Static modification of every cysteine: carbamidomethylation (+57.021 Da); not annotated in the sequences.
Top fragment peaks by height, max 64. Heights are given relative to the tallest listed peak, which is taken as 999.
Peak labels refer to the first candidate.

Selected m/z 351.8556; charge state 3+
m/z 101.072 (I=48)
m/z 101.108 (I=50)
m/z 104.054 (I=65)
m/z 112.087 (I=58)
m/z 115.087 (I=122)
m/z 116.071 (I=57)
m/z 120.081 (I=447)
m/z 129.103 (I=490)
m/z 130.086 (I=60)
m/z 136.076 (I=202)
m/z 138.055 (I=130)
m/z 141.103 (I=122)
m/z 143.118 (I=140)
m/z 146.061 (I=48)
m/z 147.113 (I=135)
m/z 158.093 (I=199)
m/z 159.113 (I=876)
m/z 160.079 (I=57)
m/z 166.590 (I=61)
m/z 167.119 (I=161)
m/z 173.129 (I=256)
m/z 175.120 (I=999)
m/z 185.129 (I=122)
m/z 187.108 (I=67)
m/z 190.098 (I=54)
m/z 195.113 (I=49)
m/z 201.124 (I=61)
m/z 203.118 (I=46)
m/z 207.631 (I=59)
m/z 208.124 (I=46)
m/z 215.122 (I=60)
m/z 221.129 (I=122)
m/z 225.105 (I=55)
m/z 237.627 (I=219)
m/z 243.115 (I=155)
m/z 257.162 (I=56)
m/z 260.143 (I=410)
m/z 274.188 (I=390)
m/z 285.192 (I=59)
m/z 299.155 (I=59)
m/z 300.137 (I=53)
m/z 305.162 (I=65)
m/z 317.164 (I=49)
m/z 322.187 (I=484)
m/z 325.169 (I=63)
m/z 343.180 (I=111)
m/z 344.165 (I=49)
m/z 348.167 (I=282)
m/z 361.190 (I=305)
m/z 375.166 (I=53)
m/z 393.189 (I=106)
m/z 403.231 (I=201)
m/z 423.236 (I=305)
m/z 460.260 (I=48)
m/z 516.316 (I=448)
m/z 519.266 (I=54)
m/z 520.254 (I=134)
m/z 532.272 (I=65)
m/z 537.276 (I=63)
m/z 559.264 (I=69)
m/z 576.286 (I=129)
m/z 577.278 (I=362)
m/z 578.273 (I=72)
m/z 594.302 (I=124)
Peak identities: 175.120 y1 +R | 322.187 y2 +F | 423.236 y3 +T | 537.276 y4 +N | 594.302 y5 +G | 260.143 b2 +KM | 361.190 b3 +T | 460.260 b4 +V | 158.093 y1-NH3 | 305.162 y2-NH3 | 203.118 y3-H2O^2+ | 519.266 y4-H2O | 520.254 y4-NH3 | 576.286 y5-H2O | 577.278 y5-NH3 | 243.115 b2-NH3 | 343.180 b3-H2O | 344.165 b3-NH3 | 101.108 a1 | 173.129 int TV-CO | 201.124 int TV | 104.054 imm(M) | 112.087 imm(R-NH3) | 120.081 imm(F)
Proposed peptide: KMTVGNTFR - very high
Chemical formula: C45H76N14O13S | Theoretical neutral mass: 1052.5437 Da | Mass error: +1.2 ppm | Explained intensity: 47% | Backbone bonds with an ion: 7 of 8 | Taxon: Neurospora crassa | Measured neutral mass: 1052.545 Da | Stretches of unproven order: K1-M2

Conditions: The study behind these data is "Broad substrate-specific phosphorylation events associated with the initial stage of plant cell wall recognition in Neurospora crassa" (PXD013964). In terms of species, the sample is from Neurospora crassa. Sample details: strain: FGSC 2489; genotype: wild type; medium: Vogel's salts, pre-grown on 2% sucrose; treatment: cellobiose; dose: 0.5%; time: 2 minute. Proteins were cut into peptides with trypsin. Instrument of acquisition: Q Exactive.